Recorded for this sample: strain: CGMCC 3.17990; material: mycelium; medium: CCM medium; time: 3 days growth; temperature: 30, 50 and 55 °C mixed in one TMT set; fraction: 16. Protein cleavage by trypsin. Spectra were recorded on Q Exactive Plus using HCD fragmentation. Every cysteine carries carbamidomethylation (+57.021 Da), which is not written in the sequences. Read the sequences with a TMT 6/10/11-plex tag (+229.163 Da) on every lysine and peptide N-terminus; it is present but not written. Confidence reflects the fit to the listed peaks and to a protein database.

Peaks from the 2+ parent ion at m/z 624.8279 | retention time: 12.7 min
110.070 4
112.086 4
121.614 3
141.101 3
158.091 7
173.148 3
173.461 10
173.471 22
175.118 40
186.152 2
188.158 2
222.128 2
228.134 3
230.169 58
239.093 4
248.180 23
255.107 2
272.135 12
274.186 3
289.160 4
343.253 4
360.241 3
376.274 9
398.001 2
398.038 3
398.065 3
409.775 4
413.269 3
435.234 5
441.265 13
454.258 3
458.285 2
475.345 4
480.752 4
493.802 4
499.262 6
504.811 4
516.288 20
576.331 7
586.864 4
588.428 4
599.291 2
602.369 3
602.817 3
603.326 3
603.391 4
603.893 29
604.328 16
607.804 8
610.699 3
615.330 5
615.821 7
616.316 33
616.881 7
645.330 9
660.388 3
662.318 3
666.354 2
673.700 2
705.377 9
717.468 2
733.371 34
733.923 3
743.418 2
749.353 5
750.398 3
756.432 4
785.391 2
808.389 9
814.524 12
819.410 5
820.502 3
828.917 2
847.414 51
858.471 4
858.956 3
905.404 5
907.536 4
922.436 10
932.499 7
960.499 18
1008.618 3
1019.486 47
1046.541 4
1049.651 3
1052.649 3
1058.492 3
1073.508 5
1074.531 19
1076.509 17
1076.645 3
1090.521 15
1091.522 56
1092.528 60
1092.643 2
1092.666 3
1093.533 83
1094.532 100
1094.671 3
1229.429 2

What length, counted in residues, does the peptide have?
8 residues in total.

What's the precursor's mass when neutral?
1247.641 Da. Working: subtract the proton mass 1.00728 from the m/z, then multiply by 2.

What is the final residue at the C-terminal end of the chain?
That is arginine (R).

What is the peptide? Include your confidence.
1. PNYENLNR	99%

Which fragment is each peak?
112.09 R-NH3 immonium, 158.09 y1-NH3, 175.12 y1, 230.17 intact tag, 272.14 y2-NH3, 289.16 y2, 413.27 a2, 441.27 b2, 499.26 y4-NH3, 516.29 y4, 576.33 a3, 604.33 b3, 615.82 prec-H2O^2, 616.32 prec-NH3^2, 645.33 y5, 705.38 a4, 733.37 b4, 808.39 y6, 847.41 b5, 905.40 y7-NH3, 922.44 y7, 932.50 a6, 960.50 b6, 1046.54 a7, 1074.53 b7